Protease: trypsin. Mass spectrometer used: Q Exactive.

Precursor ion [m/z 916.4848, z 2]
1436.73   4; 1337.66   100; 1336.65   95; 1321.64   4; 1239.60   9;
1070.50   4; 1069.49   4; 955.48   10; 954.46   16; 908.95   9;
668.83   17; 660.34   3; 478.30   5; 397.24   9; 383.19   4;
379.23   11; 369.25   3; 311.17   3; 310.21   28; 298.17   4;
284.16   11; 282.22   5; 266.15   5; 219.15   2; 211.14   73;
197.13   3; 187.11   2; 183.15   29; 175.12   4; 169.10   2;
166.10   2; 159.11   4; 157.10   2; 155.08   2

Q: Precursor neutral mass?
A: Using (m/z − 1.00728) × 2, the mass is 1830.955 Da.

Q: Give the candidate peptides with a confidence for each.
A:
- SVPLVPGIDFFNELER	near certain

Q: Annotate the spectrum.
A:
m/z 175.12: y1
m/z 954.46: y7
m/z 1069.49: y8
m/z 1239.60: y10
m/z 1336.65: y11
m/z 668.83: y11++
m/z 187.11: b2
m/z 284.16: b3
m/z 397.24: b4
m/z 169.10: b2-H2O
m/z 266.15: b3-H2O
m/z 379.23: b4-H2O
m/z 478.30: b5-H2O
m/z 159.11: a2
m/z 155.08: int PG
m/z 183.15: int PL-CO
m/z 197.13: int VP
m/z 211.14: int PL
m/z 310.21: int VPL
m/z 383.19: int PGID
m/z 1337.66: y11 iso1

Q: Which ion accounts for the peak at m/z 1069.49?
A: The ion y8 accounts for m/z 1069.49: the last 8 residues (DFFNELER), charge 1+.

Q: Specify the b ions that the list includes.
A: b2, b3 and b4.

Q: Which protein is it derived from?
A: Probable aminotransferase (PA4715, Q9HV83), residues 148 to 163.